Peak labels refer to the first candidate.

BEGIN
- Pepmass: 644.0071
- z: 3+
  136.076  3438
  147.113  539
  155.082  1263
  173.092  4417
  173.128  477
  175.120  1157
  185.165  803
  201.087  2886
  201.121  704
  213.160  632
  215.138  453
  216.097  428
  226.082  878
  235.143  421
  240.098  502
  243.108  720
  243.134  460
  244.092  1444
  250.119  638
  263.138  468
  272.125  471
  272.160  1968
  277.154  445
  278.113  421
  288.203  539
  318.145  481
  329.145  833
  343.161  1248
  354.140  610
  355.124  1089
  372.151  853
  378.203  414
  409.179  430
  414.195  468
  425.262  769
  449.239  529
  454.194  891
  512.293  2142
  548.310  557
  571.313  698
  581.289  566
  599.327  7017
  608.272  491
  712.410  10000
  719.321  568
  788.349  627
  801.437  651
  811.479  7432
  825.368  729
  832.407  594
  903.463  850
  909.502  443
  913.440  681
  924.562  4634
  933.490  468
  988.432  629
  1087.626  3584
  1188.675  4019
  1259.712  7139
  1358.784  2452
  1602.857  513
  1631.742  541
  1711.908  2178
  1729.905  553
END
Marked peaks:
| m/z | ion |
|---|---|
| 175.120 | y1 |
| 288.203 | y2 |
| 425.262 | y3 |
| 512.293 | y4 |
| 599.327 | y5 |
| 712.410 | y6 |
| 811.479 | y7 |
| 924.562 | y8 |
| 1087.626 | y9 |
| 1188.675 | y10 |
| 1259.712 | y11 |
| 1358.784 | y12 |
| 801.437 | y14++ |
| 201.087 | b2 |
| 329.145 | b3 |
| 1711.908 | y15-H2O |
| 825.368 | b8-H2O |
| 988.432 | b9-H2O |
| 173.092 | a2 |
| 185.165 | internal LV-CO |
| 213.160 | internal LV |
| 216.097 | internal NE-CO |
| 226.082 | internal NE-H2O |
| 243.108 | internal QN |
| 244.092 | internal NE |
| 272.160 | internal VAT |
| 277.154 | internal YL |
| 343.161 | internal NEV |
| 354.140 | internal EQN-H2O |
| 372.151 | internal EQN |
| 378.203 | internal TYL |
| 414.195 | internal NEVA |
| 449.239 | internal ATYL |
| 136.076 | imm(Y) |
What it could be:
1. AEQNEVATYLVLSSHLR, probability 99%
Modifications: none
Molecular formula: C84H136N24O28
Calculated mass: 1928.9956 Da
Bonds covered: 14 of 16
Residues whose order the peaks leave open: A1-E2, N4-E5

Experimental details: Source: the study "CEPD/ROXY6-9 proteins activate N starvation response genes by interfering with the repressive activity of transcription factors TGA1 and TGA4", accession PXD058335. Taxon: Arabidopsis thaliana. Recorded for this sample: strain: Col-0; material: root; treatment: biotin 150 µM, 1 h; extract: streptavidin pull-down of biotinylated proteins. The protease here was trypsin. MS used: Q Exactive HF. Fragment peaks have been charge-reduced to 1+ wherever their charge could be determined.